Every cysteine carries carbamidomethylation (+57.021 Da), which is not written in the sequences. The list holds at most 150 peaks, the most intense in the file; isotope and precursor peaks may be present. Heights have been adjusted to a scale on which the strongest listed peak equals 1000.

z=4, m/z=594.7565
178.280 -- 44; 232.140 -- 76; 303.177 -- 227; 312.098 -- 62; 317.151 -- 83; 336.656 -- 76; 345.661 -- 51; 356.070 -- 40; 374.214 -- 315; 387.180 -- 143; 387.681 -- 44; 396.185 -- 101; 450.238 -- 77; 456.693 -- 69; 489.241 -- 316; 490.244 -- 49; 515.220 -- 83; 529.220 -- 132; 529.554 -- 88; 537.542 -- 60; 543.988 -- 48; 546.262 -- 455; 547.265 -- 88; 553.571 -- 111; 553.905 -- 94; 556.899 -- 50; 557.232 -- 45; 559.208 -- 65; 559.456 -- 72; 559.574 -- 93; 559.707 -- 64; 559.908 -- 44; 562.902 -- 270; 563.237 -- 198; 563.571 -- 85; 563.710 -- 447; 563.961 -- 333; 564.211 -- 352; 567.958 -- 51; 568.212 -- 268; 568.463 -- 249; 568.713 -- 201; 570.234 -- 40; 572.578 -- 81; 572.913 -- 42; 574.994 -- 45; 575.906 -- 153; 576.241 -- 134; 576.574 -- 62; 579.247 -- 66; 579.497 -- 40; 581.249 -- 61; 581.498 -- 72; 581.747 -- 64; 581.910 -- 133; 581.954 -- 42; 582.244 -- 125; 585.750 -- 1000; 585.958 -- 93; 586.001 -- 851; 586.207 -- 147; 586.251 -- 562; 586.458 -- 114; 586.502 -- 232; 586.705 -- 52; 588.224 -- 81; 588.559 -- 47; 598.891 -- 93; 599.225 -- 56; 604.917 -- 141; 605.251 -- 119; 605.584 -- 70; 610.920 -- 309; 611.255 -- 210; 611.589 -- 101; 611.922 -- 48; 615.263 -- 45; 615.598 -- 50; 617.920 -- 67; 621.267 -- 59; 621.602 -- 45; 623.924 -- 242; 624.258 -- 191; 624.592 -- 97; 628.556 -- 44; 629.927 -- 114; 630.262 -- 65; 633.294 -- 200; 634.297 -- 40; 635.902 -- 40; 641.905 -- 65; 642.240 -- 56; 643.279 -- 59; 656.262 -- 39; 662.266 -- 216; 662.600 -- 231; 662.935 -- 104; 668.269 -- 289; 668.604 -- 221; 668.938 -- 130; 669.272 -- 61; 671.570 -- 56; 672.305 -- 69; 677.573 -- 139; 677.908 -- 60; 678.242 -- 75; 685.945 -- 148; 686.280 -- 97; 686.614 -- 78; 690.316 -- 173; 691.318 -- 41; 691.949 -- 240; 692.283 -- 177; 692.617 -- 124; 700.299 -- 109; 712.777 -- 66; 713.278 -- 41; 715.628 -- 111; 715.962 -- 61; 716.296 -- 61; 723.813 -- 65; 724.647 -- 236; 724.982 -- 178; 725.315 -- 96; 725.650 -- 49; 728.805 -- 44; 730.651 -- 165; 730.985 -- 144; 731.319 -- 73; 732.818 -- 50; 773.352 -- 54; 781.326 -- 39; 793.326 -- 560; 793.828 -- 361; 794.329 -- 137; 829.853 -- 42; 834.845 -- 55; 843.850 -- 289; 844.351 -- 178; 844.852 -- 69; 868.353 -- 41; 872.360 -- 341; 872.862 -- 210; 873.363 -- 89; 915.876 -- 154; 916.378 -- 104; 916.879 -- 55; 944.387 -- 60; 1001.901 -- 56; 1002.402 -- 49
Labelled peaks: 232.14 = y2 +GR, 303.18 = y3 +A, 374.21 = y4 +A, 489.24 = y5 +D, 546.26 = y6 +G, 633.29 = y7 +S, 317.15 = y7++, 690.32 = y8 +G, 345.66 = y8++, 396.19 = y9++ +T, 732.82 = y15++, 559.57 = y17+++ +PD, 621.27 = y19+++ +QG, 730.65 = y22+++ +GRD, 515.22 = b5, 643.28 = b6 +Q, 700.30 = b7 +G, 456.69 = b9++ +PD, 728.81 = b14++, 793.33 = b15++ +E, 529.22 = b15+++, 843.85 = b16++ +T, 562.90 = b16+++, 872.36 = b17++ +G, 581.91 = b17+++, 915.88 = b18++ +S, 610.92 = b18+++, 944.39 = b19++ +G, 629.93 = b19+++, 1001.90 = b20++ +D, 668.27 = b20+++, 691.95 = b21+++ +A, 715.63 = b22+++ +A, 672.31 = y8-H2O, 336.66 = y8-H2O++, 773.35 = y9-H2O, 387.18 = y9-H2O++, 723.81 = y15-H2O++, 781.33 = y16-H2O++, 829.85 = y17-H2O++, 834.85 = b16-H2O++, 656.26 = int. PDGDRD, 387.68 = y9-H2O++ 13C, 490.24 = y5 13C, 529.55 = b15+++ 13C, 547.27 = y6 13C, 559.91 = y17+++ 13C, 563.24 = b16+++ 13C, 563.57 = b16+++ 13C2, 582.24 = b17+++ 13C, 611.26 = b18+++ 13C, 611.59 = b18+++ 13C2, 611.92 = b18+++ 13C3, 621.60 = y19+++ 13C, 630.26 = b19+++ 13C, 634.30 = y7 13C, 668.60 = b20+++ 13C, 668.94 = b20+++ 13C2, 669.27 = b20+++ 13C3, 691.32 = y8 13C, 692.28 = b21+++ 13C, 692.62 = b21+++ 13C2, 715.96 = b22+++ 13C, 716.30 = b22+++ 13C2, 730.99 = y22+++ 13C, 731.32 = y22+++ 13C2, 793.83 = b15++ 13C, 794.33 = b15++ 13C2, 844.35 = b16++ 13C, 844.85 = b16++ 13C2, 872.86 = b17++ 13C, 873.36 = b17++ 13C2, 916.38 = b18++ 13C, 916.88 = b18++ 13C2, 1002.40 = b20++ 13C
Possible peptides:
#1 GEGRDQGPDGDRDTETGSGDAAGR 0.99
PTMs: none
Molecular formula: C89H142N34O43
Calculated monoisotopic mass: 2374.9970 Da
Precursor error: -0.0 ppm
Share of listed intensity explained: 50%
Backbone bonds with an ion: 14 of 23
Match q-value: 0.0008
Measured neutral mass: 2374.997 Da
Order not shown by the fragments: G1-E2, G3-D5, P8-D9, G10-T14, G23-R24

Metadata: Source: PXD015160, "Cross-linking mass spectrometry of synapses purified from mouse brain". The origin of the sample is Mus musculus. Conditions of this sample: material: hippocampal synaptosomes; treatment: DSSO cross-linking. The proteins were cleaved with trypsin. Spectra from LTQ Orbitrap, fragmentation method CID.